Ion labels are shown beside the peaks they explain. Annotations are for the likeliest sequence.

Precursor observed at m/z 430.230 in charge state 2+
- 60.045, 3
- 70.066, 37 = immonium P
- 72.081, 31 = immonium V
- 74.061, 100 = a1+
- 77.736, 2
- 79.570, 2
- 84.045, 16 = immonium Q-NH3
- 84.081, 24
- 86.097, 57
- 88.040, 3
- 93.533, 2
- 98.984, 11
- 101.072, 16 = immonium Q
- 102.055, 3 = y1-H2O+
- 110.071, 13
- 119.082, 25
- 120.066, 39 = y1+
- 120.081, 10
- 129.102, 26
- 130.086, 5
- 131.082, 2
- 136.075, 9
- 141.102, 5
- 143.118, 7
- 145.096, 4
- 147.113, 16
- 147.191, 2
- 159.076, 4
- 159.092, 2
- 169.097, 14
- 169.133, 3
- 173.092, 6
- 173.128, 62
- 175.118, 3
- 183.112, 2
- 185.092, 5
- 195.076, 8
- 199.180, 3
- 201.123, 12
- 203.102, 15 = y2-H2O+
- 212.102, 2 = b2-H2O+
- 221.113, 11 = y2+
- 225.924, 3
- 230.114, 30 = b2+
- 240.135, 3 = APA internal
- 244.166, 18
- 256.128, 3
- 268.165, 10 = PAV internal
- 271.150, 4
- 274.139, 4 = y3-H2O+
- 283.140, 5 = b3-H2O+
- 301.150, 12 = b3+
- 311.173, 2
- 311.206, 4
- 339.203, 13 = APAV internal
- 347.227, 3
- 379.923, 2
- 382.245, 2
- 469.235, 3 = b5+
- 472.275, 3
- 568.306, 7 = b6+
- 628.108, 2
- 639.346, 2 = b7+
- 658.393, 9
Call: TQAPAVATT (0.99)
Elemental formula: C36H62N10O14 | Theoretical neutral mass: 858.4447 Da | Intensity explained: 47% | Bonds covered: 6 of 8 | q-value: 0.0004 | Protein: Small ribosomal subunit protein uS5 (Rps2, P25444)

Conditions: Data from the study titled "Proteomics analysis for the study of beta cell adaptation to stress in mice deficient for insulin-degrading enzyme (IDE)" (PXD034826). Sample origin: Mus musculus. Recorded for this sample: strain: NOD; material: pancreatic islets. Digestion protease: trypsin. Data acquired on timsTOF. Charge deconvolution was applied to those fragments whose charge was readable.